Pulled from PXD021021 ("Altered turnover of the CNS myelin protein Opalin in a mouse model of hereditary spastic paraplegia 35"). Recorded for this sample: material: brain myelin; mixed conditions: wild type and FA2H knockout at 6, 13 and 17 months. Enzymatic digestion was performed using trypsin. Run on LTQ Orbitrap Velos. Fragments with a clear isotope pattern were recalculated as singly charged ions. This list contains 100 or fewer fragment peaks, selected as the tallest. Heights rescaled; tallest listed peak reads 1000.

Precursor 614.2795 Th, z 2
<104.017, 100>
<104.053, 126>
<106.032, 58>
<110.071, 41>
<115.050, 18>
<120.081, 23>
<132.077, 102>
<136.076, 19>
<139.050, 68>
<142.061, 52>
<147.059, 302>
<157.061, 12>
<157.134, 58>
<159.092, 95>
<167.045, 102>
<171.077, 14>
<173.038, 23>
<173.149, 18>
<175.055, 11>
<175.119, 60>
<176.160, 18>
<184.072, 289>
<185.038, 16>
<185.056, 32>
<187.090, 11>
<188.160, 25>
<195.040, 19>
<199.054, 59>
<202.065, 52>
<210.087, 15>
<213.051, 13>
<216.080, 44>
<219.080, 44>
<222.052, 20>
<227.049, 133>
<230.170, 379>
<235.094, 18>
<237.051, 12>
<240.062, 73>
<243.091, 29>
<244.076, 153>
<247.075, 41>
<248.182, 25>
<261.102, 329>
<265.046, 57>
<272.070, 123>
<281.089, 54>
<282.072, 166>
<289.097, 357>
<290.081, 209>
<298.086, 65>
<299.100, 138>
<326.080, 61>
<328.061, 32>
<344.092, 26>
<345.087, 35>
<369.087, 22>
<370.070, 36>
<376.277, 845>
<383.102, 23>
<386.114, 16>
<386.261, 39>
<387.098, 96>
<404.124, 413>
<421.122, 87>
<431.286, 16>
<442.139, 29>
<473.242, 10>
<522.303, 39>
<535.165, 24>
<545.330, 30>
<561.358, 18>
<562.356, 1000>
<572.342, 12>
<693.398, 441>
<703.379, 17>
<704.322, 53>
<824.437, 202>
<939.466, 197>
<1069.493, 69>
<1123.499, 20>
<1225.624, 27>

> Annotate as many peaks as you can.
104.05 → imm M
159.09 → imm W
219.08 → int. DM-CO
230.17 → whole tag
247.08 → int. DM
261.10 → a2
272.07 → b2-NH3
289.10 → b2
290.08 → int. C(+71.04)D
376.28 → y1
386.11 → b3-H2O
387.10 → b3-NH3
404.12 → b3
421.12 → int. C(+71.04)DM
535.17 → b4
545.33 → y2-NH3
562.36 → y2
693.40 → y3
824.44 → y4
939.47 → y5

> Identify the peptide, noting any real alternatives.
NC(+71.04)DMMWK(+229.16) 98%

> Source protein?
Dihydropteridine reductase (Qdpr, Q8BVI4), residues 100 to 106.

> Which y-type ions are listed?
y1, y2, y3, y4 and y5.